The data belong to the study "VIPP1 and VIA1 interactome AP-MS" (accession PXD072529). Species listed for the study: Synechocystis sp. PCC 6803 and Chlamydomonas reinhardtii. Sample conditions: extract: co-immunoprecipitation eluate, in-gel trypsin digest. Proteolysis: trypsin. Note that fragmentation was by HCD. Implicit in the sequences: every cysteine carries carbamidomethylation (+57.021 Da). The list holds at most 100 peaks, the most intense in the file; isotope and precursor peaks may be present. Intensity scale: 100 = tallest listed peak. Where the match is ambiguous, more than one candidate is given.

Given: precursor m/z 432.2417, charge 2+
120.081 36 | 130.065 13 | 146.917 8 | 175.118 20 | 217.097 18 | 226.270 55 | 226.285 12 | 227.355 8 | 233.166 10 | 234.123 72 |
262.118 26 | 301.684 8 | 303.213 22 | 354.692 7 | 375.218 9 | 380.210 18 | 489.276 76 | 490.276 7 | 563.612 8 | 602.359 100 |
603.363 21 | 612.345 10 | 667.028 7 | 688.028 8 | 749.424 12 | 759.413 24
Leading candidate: NFLGEKR (confidence 0.98)
Cleavages seen: 5 of 6 | Species: Chlamydomonas reinhardtii | Measured neutral mass: 862.469 Da | Order not fixed by the main ion series: G4-E5
Fragment matches: immonium F = 120.081; y1 = 175.118; a2 = 234.123; b2 = 262.118; y5^2 = 301.684; y2 = 303.213; y6^2 = 375.218; y4 = 489.276; y4 iso1 = 490.276; y5 = 602.359; y5 iso1 = 603.363; y6 = 749.424